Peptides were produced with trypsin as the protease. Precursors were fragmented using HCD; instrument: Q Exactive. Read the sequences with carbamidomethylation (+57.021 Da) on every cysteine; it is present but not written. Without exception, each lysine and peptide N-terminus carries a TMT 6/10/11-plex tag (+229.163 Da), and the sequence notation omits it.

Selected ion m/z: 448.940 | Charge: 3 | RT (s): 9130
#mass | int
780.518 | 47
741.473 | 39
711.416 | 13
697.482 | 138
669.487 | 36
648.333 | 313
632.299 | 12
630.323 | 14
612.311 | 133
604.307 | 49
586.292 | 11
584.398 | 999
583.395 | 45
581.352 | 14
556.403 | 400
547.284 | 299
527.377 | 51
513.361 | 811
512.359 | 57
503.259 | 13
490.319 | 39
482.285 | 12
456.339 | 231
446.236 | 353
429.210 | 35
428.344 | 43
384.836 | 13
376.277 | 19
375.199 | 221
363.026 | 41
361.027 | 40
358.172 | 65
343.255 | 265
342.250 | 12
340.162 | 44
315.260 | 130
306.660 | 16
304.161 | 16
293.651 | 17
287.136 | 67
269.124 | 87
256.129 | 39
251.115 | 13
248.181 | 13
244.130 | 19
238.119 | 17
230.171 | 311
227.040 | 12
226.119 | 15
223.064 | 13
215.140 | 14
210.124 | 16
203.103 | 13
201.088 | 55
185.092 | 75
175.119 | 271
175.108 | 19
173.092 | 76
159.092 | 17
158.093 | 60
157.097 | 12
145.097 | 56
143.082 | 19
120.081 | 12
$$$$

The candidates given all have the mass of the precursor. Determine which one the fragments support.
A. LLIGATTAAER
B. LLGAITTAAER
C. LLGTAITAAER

Answer: B
Matching the b and y ions to the spectrum gives 9 for A, 11 for B and 8 for C.

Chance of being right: 0.99
Annotated peaks: b4 at 584.398, b3 at 513.361, a4 at 556.403, y4 at 446.236, y6 at 648.333, cleaved tag at 230.171, y5 at 547.284, y1 at 175.119, b1 at 343.255, b2 at 456.339, y3 at 375.199, b5 at 697.482, a1 at 315.260, int. TA at 173.092, int. TT-H2O at 185.092, y2-NH3 at 287.136, y3-NH3 at 358.172, y1-NH3 at 158.093, int. TA-CO at 145.097, int. AE at 201.088, b6-H2O at 780.518, a2 at 428.344, a5 at 669.487, y4-NH3 at 429.210, int. TT-CO at 175.108, int. AA at 143.082, int. TAA at 244.130, y2 at 304.161, int. TAA-H2O at 226.119, y6-H2O at 630.323, int. IT at 215.140, int. TT at 203.103